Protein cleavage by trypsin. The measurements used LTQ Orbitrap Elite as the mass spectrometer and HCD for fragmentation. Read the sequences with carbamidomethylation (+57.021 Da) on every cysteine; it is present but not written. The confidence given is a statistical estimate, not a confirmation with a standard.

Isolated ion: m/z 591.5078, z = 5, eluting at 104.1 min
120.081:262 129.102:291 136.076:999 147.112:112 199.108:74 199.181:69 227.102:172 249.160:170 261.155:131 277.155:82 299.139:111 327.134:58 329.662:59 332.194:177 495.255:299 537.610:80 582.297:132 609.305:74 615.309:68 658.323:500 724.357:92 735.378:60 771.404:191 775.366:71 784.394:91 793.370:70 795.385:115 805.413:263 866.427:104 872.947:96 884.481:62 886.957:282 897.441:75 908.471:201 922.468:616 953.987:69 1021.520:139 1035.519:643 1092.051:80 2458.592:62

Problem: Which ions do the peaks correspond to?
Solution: 147.11 (y1), 261.16 (y2), 332.19 (y3), 495.26 (y4), 658.32 (y5), 329.66 (y5++), 771.40 (y6), 884.48 (y7), 277.16 (b2), 805.41 (b12++), 886.96 (b13++), 922.47 (b14++), 615.31 (b14+++), 1035.52 (b16++), 1092.05 (b17++), 129.10 (y1-H2O), 582.30 (y10-H2O++), 735.38 (b6-H2O), 249.16 (a2), 199.11 (internal PE-CO), 227.10 (internal PE), 299.14 (internal YY-CO), 327.13 (internal YY), 120.08 (Imm-F), 136.08 (Imm-Y)

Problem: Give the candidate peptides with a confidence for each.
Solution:
1. YLYEIARRHPYFYAPELLYYANK (confidence 99%)

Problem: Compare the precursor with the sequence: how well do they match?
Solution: That is an error of +2.1 ppm, since the calculated m/z is 591.5065.

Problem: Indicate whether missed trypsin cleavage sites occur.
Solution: missed=2; after R7 and R8.